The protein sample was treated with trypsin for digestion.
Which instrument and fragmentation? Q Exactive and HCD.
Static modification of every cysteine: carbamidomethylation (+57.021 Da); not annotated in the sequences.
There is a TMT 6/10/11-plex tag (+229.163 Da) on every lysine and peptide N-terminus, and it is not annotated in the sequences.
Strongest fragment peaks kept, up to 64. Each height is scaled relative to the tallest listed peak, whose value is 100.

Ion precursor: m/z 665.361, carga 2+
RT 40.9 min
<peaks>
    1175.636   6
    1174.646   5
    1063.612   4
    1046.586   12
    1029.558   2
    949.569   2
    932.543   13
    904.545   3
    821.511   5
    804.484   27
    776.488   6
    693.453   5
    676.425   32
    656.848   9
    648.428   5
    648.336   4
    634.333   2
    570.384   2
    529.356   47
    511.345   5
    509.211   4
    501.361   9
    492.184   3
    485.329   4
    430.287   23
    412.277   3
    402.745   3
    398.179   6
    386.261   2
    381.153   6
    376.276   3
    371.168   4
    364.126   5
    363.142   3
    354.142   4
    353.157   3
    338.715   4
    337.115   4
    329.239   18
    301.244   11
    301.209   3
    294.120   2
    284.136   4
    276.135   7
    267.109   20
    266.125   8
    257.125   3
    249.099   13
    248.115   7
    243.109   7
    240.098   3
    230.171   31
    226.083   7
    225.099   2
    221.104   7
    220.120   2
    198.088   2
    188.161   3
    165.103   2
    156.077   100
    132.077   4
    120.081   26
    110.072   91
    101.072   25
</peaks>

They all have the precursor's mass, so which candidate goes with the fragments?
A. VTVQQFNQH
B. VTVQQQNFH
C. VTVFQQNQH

Best fit: C
Matches among the b and y ions: 9 for A, 5 for B and 11 for C.

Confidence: confident
Ions assigned: y1 (156.077), imm(H) (110.072), b3 (529.356), b4 (676.425), whole tag (230.171), b5 (804.484), imm(F) (120.081), imm(Q) (101.072), b2 (430.287), y2-NH3 (267.109), b1 (329.239), b6 (932.543), b7 (1046.586), a1 (301.244), a3 (501.361), precursor-NH3²⁺ (656.848), y2-H2O (266.125), FQ internal (276.135), QN internal (243.109), y3-NH3 (381.153), a5 (776.488), y3 (398.179), a4 (648.428), b3-H2O (511.345), b8 (1174.646), QQN internal (371.168), y4-NH3 (509.211), y2 (284.136), a6 (904.545), QQ internal (257.125), b2-H2O (412.277), b7-NH3 (1029.558)